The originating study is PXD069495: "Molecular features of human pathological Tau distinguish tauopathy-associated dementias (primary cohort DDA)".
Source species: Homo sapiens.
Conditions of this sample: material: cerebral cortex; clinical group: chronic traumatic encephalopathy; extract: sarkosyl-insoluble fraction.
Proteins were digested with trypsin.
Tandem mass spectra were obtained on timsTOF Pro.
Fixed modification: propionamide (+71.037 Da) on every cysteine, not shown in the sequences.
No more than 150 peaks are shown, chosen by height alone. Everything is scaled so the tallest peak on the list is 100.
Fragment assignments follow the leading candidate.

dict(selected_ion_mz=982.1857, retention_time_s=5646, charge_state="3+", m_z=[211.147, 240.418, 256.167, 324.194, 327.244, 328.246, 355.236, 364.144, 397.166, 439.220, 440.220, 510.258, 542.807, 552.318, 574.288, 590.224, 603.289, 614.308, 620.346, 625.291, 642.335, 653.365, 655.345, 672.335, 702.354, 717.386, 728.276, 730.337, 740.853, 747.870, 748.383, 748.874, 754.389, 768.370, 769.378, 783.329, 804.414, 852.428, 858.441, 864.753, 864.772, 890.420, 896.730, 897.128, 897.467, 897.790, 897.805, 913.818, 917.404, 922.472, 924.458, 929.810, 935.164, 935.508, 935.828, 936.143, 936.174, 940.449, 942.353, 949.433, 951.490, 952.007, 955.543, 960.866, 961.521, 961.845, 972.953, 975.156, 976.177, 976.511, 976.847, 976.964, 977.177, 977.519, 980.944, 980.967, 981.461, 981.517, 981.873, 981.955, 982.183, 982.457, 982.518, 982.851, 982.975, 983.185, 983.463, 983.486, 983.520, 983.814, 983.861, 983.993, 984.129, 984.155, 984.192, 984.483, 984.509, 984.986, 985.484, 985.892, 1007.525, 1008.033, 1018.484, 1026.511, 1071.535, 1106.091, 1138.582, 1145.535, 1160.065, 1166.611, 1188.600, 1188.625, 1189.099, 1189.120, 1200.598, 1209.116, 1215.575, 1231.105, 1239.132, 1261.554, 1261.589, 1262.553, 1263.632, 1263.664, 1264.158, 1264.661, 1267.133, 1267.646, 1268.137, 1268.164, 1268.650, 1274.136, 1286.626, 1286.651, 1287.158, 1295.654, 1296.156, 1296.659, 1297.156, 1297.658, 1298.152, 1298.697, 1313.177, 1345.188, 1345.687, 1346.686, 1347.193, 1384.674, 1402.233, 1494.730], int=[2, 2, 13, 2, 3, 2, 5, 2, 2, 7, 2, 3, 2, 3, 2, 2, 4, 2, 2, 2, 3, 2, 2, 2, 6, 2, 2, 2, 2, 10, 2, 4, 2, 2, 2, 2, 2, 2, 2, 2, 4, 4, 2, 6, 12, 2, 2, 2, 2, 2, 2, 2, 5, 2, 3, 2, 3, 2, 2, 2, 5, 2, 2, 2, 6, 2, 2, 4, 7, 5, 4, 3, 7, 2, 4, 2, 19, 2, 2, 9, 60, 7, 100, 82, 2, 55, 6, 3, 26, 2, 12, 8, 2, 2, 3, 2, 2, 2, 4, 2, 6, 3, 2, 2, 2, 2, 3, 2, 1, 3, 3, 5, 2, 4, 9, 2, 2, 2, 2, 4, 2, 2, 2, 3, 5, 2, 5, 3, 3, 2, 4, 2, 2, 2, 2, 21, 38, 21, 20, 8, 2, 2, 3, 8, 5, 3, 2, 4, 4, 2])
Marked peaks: 439.22 is y3, 510.26 is y4, 625.29 is y5, 924.46 is y8, 1494.73 is y13, 747.87 is y13++, 804.41 is y14++, 922.47 is y16++, 1007.53 is y18++, 1267.13 is y23++, 1295.65 is y24++, 1345.19 is y25++, 897.13 is y25+++, 256.17 is b3, 355.24 is b4, 1263.66 is y24-CH4SO++, 1286.65 is y24-H2O++, 552.32 is b7-H2O, 653.37 is b8-H2O, 952.01 is b19-NH3++, 1209.12 is b24-H2O++, 976.18 is precursor-H2O+++, 982.18 is precursor+++, 440.22 is y3 M+1, 897.47 is y25+++ M+1, 897.81 is y25+++ M+2, 976.51 is precursor-H2O+++ M+1, 976.85 is precursor-H2O+++ M+2, 977.18 is precursor-H2O+++ M+3, 982.52 is precursor+++ M+1, 982.85 is precursor+++ M+2, 983.19 is precursor+++ M+3, 1008.03 is y18++ M+1, 1264.16 is y24-CH4SO++ M+1, 1264.66 is y24-CH4SO++ M+2, 1267.65 is y23++ M+1, 1268.14 is y23++ M+2, 1287.16 is y24-H2O++ M+1, 1296.16 is y24++ M+1, 1296.66 is y24++ M+2, 1297.16 is y24++ M+3, 1345.69 is y25++ M+1
Sequence: AALVGGTTM[+15.9949]IIGHVLPDKETSLVDAYEK - very likely
PTMs: oxidation on M9; Theoretical neutral mass: 2943.5263 Da; Mass error: +3.0 ppm; Share of listed intensity explained: 62%; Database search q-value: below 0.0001; Source protein: Dihydropyrimidinase-related protein 5 (DPYSL5, Q9BPU6); Residues: 88-115; Precursor neutral mass: 2943.535 Da